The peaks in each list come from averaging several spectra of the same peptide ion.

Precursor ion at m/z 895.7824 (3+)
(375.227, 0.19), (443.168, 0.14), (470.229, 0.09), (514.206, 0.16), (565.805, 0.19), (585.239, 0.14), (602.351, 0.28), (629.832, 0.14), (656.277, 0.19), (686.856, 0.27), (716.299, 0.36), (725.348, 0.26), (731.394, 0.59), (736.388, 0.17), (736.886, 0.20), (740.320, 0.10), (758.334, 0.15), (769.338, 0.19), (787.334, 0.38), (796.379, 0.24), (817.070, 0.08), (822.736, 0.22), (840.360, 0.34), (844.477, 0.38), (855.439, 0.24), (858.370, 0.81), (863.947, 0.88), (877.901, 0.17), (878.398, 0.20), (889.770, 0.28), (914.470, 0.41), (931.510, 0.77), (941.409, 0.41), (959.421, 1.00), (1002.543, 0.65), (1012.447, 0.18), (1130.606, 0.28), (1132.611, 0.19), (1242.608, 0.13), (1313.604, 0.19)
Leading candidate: TTPSEEAAATPSAVNGAQASLENLLSR
Assignment confidence: confident
Chemical formula: C111H185N33O44
Calculated mass: 2684.3253 Da
Explained intensity: 81%
Backbone bonds with an ion: 14 of 26
Order not fixed by the main ion series: T1-A7, P11-A13, G16-A17, N23-L24, L25-R27
Matched peaks: y3 = 375.227 | int PSEE = 443.168 | int PSEEA = 514.206 | y10^2 = 565.805 | int PSEEAA = 585.239 | y5 = 602.351 | y12^2 = 629.832 | y13^2 = 686.856 | b7 = 716.299 | y6 = 731.394 | y14^2 = 736.388 | y14^2 iso1 = 736.886 | b8 = 787.334 | b9-18 = 840.360 | y7 = 844.477 | y17-17^2 = 855.439 | b9 = 858.370 | y17^2 = 863.947 | precursor-18^3 = 889.770 | y18^2 = 914.470 | y8 = 931.510 | b10-18 = 941.409 | b10 = 959.421 | y9 = 1002.543 | y10 = 1130.606 | b14 = 1313.604

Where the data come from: Material from Zea mays was analysed. The peptide ions were fragmented by CID.